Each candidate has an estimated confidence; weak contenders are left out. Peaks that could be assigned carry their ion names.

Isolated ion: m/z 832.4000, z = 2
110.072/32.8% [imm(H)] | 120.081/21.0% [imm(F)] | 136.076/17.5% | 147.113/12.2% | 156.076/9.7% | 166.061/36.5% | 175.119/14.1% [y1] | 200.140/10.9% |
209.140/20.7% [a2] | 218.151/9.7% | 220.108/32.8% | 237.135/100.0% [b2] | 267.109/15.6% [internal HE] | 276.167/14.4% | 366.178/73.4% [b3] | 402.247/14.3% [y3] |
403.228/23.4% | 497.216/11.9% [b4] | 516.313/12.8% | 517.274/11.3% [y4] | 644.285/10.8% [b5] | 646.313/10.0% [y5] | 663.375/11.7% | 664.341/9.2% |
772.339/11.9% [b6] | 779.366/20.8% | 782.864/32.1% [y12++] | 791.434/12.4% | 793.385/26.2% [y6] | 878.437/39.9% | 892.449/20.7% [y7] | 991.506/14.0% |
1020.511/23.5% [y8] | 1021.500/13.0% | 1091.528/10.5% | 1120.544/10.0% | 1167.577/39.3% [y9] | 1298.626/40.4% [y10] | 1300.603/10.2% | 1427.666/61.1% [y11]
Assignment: VHEMFQVFEDVQR (secure, 99%)
Formula: C74H110N20O22S
Intensity explained: 64%
Bonds covered: 11 of 12
From protein: ATP-binding cassette sub-family D member 1 (ABCD1, P33897)
Protein positions: 419-431
Protein's organism: Homo sapiens
Measured neutral mass: 1662.785 Da
Stretches of unproven order: V11-Q12

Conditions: This sample is of Homo sapiens origin. The sample: material: formalin-fixed paraffin-embedded tumor tissue; clinical group: diffuse large B-cell lymphoma; mixed: patient tumor and super-SILAC cell line standard; extract: tryptic peptides, strong anion exchange fractionation. Protease for the digest: trypsin. These are HCD spectra.